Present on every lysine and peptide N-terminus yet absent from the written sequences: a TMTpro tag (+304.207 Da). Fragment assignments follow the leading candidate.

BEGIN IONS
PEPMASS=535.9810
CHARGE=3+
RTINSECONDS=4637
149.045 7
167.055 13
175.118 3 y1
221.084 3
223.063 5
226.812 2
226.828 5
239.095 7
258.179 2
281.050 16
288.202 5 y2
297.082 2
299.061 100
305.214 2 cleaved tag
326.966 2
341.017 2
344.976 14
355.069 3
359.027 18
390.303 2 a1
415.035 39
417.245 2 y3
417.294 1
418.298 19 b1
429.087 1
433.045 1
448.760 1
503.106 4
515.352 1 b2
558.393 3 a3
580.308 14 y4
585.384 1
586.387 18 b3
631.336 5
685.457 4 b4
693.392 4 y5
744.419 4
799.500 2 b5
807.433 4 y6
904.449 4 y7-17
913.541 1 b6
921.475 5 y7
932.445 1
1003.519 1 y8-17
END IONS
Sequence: LPAVNNIYELR
Reliability: secure, 99%
Modifications: only the fixed ones; Monoisotopic mass: 1604.9211 Da; Explained intensity: 27%; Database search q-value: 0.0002; Observed mass: 1604.921 Da; Stretches of unproven order: none

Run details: Digestion: trypsin. The instrument used was Orbitrap Fusion Lumos.